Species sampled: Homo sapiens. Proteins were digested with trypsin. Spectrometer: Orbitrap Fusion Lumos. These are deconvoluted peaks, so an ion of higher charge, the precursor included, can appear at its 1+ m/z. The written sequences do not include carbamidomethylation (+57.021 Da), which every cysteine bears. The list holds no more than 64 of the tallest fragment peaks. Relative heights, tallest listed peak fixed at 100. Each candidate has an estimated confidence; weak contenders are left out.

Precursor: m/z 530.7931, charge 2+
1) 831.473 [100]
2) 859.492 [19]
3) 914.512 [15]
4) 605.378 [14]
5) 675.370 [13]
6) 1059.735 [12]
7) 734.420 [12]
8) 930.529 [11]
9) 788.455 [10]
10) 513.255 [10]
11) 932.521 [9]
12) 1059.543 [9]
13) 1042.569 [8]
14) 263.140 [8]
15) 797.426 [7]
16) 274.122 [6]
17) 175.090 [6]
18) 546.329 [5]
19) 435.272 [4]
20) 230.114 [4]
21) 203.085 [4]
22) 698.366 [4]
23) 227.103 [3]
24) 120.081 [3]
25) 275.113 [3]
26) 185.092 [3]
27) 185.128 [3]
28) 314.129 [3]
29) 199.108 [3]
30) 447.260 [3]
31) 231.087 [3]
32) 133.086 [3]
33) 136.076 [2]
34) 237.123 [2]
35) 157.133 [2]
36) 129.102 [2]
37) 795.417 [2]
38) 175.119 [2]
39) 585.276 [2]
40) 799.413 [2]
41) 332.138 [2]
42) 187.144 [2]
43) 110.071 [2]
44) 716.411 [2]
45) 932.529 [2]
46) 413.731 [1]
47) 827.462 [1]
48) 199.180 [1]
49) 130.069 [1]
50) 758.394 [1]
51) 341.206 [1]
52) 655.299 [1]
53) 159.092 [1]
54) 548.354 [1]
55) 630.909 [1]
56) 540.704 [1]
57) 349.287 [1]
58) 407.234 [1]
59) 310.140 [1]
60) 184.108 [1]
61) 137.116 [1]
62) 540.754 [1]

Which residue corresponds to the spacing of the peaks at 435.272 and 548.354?
The spacing of 113.082 matches leucine or isoleucine (L/I), whose residue mass is 113.084.

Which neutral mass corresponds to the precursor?
Subtract 1.00728 from the m/z and multiply the result by 2: 1059.572 Da.

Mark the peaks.
y1 +R at 175.119; y3 +FL at 435.272; y4 +I at 548.354; y5 +G at 605.378; y6 +E at 734.420; y7 +P at 831.473; y8 +T at 932.521; b3 +GAT at 230.114; y6-H2O at 716.411; y7-H2O++ at 407.234; y8-H2O at 914.512; int(TP) at 199.108; int(PE) at 227.103; immonium F at 120.081

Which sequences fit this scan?
1. GATPEGIFLR (prob. 99%)

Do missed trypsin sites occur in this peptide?
It has none.

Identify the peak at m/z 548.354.
Assignment for m/z 548.354: y4, i.e. the last 4 residues (IFLR), charge 1+.